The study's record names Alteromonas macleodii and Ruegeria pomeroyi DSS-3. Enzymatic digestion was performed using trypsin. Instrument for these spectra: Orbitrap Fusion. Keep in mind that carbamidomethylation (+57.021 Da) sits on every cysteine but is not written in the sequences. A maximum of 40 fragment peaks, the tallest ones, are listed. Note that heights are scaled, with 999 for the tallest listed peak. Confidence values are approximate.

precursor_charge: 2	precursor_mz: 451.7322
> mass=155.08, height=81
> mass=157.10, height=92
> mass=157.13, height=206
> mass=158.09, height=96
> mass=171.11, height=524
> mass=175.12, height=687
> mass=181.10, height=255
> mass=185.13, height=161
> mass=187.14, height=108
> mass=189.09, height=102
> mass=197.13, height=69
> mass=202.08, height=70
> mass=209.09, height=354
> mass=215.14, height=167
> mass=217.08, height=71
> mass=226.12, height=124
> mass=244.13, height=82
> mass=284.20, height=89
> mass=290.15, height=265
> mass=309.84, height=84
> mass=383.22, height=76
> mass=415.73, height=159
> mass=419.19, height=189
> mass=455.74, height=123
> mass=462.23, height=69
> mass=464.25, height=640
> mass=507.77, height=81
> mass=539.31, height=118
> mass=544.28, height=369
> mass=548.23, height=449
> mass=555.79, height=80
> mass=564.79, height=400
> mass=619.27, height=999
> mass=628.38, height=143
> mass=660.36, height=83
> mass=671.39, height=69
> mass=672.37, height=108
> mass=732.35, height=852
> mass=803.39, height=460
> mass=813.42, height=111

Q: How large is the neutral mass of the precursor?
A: 901.450 Da, which is the difference m/z − 1.00728 multiplied by 2.

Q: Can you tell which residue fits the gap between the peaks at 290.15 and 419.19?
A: The distance between the peaks is 129.04, which fits the residue mass of glutamate (E), 129.04.

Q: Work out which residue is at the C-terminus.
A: That is arginine (R).

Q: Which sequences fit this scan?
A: VALAEEDR
Conf.: almost certain, 99%

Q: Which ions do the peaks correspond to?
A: 175.12 y1 | 290.15 y2 | 419.19 y3 | 548.23 y4 | 619.27 y5 | 732.35 y6 | 803.39 y7 | 171.11 b2 | 284.20 b3 | 158.09 y1-NH3 | 157.13 internal AL-CO | 185.13 internal AL

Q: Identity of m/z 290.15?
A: The ion at m/z 290.15 is y2, corresponding to the last 2 residues (DR), charge 1+.